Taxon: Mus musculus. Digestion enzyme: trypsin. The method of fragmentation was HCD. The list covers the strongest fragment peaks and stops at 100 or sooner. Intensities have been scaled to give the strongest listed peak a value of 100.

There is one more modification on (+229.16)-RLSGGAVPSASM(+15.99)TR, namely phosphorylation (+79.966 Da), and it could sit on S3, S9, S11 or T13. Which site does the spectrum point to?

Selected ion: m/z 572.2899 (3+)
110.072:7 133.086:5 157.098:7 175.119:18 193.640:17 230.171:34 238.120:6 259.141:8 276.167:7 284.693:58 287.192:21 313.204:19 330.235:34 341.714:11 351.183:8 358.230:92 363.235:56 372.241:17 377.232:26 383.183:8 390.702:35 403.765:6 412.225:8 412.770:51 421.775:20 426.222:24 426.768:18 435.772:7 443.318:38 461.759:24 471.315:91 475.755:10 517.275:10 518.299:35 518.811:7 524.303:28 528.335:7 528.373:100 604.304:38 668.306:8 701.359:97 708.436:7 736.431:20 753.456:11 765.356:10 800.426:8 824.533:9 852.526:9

(+229.16)-RLS(+79.97)GGAVPSASM(+15.99)TR, modified at S3. Fits S3, not S9: b(5) 2+ at 390.702, b(6) 2+ at 426.222 and y(7) at 765.356. b(5) 2+ at 390.702, b(6) 2+ at 426.222 and y(7) at 765.356: consistent with S3, not with S11. A modification at S3 accounts for b(5) 2+ at 390.702, b(6) 2+ at 426.222 and y(7) at 765.356, whereas one at T13 does not.

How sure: high, 99%
Marked peaks: 701.359 [y(7)-CH4SO], 284.693 [b(3)-H3PO4 2+], 604.304 [y(6)-CH4SO], 390.702 [b(5) 2+], 230.171 [tag ion], 377.232 [b(6)-H3PO4 2+], 426.222 [b(6) 2+], 313.204 [b(4)-H3PO4 2+], 426.768 [b(7)-H3PO4 2+], 175.119 [y(1)], 193.640 [b(1) 2+], 753.456 [b(6)-H3PO4], 341.714 [b(5)-H3PO4 2+], 765.356 [y(7)], 517.275 [y(5)-CH4SO], 475.755 [b(7) 2+], 852.526 [b(7)-H3PO4], 383.183 [y(7) 2+], 668.306 [y(6)], 259.141 [y(2)-NH3], 351.183 [y(7)-CH4SO 2+], 800.426 [y(8)-CH4SO], 518.811 [b(9)-H3PO4 2+], 276.167 [y(2)]